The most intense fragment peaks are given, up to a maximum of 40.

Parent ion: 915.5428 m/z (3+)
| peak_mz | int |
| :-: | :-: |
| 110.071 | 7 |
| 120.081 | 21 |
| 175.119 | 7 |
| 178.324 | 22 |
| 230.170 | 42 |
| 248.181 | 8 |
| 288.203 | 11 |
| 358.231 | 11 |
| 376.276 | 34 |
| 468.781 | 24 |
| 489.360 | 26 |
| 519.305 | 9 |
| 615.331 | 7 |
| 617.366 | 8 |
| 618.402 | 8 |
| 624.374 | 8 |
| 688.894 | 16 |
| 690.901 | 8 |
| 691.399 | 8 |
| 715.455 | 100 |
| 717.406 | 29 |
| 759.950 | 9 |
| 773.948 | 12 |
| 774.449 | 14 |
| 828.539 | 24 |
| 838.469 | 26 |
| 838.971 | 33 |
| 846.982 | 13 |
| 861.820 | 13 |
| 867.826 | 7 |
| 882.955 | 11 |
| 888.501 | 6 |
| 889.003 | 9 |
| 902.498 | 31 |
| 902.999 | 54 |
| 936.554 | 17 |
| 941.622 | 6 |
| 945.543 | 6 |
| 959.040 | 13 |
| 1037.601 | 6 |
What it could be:
#1 [TMT6plex]-SFK[TMT6plex]DTPLEGLEQLLPELK[TMT6plex], probability 99%
Formula: C118[13C]12H213N24[15N]3O36 | Share of listed intensity explained: 78% | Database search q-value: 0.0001 | Source protein: Transmembrane protein 143 (Tmem143, Q8VD26) | Protein positions: 250-267 | Taxon: Mus musculus | Precursor neutral mass: 2743.607 Da | Order not fixed by the main ion series: S1-D4, P6-L7
Interpreted peaks:
imm F	120.081
tag ion	230.170
y4^2	358.231
y1	376.276
b4^2	468.781
y2	489.360
b5^2	519.305
y3	618.402
b7^2	624.374
b8^2	688.894
y4	715.455
b9^2	717.406
b10^2	773.948
b10^2 isotope	774.449
y5	828.539
b11^2	838.469
b11^2 isotope	838.971
b12^2	902.498
b12^2 isotope	902.999
b4	936.554
y6	941.622
b13^2	959.040
b5	1037.601

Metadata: Species: Mus musculus. Sample conditions: strain: C57BL/6J; material: quadriceps muscle; extract: TiO2 phosphopeptide enrichment (acetyl-lysine flow-through); sex: male; mixed groups: young, aged, aged + Corylin, pooled reference. The digesting enzyme was trypsin. Mass spectrometer: Orbitrap Fusion Lumos.